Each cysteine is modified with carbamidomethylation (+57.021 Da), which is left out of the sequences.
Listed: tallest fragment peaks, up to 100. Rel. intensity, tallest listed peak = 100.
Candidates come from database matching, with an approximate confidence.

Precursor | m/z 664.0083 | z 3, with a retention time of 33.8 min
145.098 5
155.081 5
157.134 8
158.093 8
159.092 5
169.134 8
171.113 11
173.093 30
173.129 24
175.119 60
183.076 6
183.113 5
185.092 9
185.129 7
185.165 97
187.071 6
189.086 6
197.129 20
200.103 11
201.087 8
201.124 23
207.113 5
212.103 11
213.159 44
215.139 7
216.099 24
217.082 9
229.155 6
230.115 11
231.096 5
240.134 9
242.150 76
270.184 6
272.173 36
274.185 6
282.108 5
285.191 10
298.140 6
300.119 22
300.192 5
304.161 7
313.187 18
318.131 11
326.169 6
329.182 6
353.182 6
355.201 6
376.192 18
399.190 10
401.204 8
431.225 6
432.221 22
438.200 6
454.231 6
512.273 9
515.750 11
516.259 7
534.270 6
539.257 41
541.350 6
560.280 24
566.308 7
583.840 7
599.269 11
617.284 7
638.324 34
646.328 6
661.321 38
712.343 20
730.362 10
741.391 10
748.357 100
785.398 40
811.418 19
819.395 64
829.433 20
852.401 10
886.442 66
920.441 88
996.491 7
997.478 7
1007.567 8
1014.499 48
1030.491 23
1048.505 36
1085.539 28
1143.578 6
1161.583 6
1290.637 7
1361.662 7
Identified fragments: TA-CO internal at 145.098; TA-H2O internal at 155.081; y1-NH3 at 158.093; VA internal at 171.113; TA internal at 173.093; LS-CO internal at 173.129; y1 at 175.119; AE-H2O internal at 183.076; LS-H2O internal at 183.113; a2 at 185.165; ST internal at 189.086; AE internal at 201.087; LS internal at 201.124; QT-H2O internal at 212.103; b2 at 213.159; SE internal at 217.082; QT internal at 230.115; ET internal at 231.096; LQ internal at 242.150; SET-H2O internal at 300.119; b3 at 300.192; y2 at 304.161; SET internal at 318.131; ETVA internal at 401.204; y3 at 432.221; b5-H2O at 512.273; y9-H2O^2+ at 515.750; y4 at 560.280; y5 at 661.321; y6 at 748.357; b8-H2O at 811.418; y7 at 819.395; b8 at 829.433; y8 at 920.441; y9-H2O at 1030.491; y9 at 1048.505; y10-H2O at 1143.578; y10 at 1161.583; y11 at 1290.637; y12 at 1361.662
Likeliest peptide: VLSETVAELQTASTQQER
Est. probability: 0.99
Elemental formula: C82H140N24O33; Calculated mass: 1989.0015 Da; Error: +0.8 ppm; Intensity explained: 59%; Cleavages seen: 14 of 17; Source protein: Methyl-accepting chemotaxis protein (MXAN_0878, Q1DDY4); Position in protein: 362-379; Species: Myxococcus xanthus; Precursor neutral mass: 1989.003 Da; Residues whose order the peaks leave open: V1-L2, E4-V6

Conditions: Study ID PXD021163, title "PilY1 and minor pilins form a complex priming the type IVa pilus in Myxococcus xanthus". Organism(s): Myxococcus xanthus DK 1622. Experimental condition: strain: DK1622 derivative. Proteins were cut into peptides with trypsin. Instrument used: Q Exactive.